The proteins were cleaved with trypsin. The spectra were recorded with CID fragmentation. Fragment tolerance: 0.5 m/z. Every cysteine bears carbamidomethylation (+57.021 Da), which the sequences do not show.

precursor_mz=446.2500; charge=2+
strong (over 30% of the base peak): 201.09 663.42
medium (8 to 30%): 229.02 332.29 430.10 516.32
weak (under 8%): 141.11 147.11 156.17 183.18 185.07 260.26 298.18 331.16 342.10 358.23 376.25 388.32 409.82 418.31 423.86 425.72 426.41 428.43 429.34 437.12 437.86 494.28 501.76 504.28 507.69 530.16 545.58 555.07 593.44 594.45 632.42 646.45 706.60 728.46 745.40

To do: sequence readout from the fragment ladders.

With m/z 446.2500 and charge 2+, the precursor has a neutral mass of 890.485 Da.

Stepping through the y ions from the C-terminus, beginning from water plus a proton (19.018):
y(n) 388.32: +369.30 = a gap of unknown composition
y(n) 516.32: +128.00 = K/Q
y(n) 663.42: +147.10 = F
Subtract the last y ion from the whole peptide (MH+): 228.07 = perhaps D + L/I, or E + V, or M + P, or N + N (order unknown)

Beginning at a proton (1.007), read the b ions from the N-terminus:
b2 229.02: +228.01 = perhaps D + L/I, or E + V, or M + P, or N + N (order unknown)
b3 376.25: +147.23 = F
b5 632.42: +256.17 = a mass that would fit K/Q + K/Q
b6 745.40: +112.98 = L/I
From the last b ion up to MH+ less water: 128.08 = K/Q

Between the cleavages of b 632.42 and y 388.32, by the precursor mass: 128.24 = K/Q

The steps fix {228.01}F(K/Q)(K/Q)L(K/Q), where a mass stands for residues that they leave open. Any L could be I.

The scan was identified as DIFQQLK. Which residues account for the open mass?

DI weighs 228.111, for the gap of 228.01.
The whole peptide comes to 890.486 Da, against 890.485 measured.

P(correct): 99%
Annotation: [(201.09, "a2"), (229.02, "b2"), (332.29, "y5^2"), (376.25, "b3"), (388.32, "y3"), (516.32, "y4"), (632.42, "b5"), (663.42, "y5"), (745.40, "b6")]